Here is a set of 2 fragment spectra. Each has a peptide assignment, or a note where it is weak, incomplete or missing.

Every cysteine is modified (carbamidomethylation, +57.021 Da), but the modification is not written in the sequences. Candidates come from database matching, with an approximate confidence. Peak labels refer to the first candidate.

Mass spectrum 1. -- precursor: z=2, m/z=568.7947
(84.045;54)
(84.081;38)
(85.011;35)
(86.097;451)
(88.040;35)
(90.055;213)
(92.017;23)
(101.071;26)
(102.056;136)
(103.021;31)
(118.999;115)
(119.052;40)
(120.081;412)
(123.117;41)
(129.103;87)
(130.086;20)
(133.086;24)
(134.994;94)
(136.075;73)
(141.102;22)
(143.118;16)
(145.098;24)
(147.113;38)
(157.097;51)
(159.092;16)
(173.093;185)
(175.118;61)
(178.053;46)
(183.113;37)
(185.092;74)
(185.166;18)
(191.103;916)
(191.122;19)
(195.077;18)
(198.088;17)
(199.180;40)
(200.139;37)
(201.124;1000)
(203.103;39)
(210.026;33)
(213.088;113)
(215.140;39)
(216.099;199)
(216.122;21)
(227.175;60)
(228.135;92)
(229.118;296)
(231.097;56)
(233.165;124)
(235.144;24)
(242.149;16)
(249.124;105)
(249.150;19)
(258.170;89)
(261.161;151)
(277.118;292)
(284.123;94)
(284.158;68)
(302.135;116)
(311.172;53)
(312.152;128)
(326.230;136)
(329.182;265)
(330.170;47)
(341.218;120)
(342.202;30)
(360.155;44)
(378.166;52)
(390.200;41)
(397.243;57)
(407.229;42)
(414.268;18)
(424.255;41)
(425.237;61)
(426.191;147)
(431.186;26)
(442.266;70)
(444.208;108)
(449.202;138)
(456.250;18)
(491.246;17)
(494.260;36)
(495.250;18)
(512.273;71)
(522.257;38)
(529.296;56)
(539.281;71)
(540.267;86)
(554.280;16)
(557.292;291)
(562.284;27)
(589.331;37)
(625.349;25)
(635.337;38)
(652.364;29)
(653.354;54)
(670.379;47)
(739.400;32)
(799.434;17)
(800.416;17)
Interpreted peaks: no assignments
Likeliest peptide: no peptide assigned

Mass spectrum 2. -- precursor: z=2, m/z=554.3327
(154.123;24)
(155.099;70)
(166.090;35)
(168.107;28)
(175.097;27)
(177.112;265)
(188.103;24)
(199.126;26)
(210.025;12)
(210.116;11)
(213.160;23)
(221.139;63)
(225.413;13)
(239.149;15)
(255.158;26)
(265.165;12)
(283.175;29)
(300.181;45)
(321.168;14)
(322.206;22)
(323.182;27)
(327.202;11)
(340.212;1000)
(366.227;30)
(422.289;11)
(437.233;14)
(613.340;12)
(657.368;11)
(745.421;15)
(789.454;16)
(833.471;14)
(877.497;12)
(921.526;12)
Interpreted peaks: no assignments
Likeliest peptide: no reliable match

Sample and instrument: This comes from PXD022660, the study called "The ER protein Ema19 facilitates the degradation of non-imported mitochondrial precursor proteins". Species listed for the study: Chlamydomonas reinhardtii and Saccharomyces cerevisiae. Peptides were generated by digestion with trypsin. Acquisition instrument: Q Exactive HF. These are deconvoluted peaks, so an ion of higher charge, the precursor included, can appear at its 1+ m/z.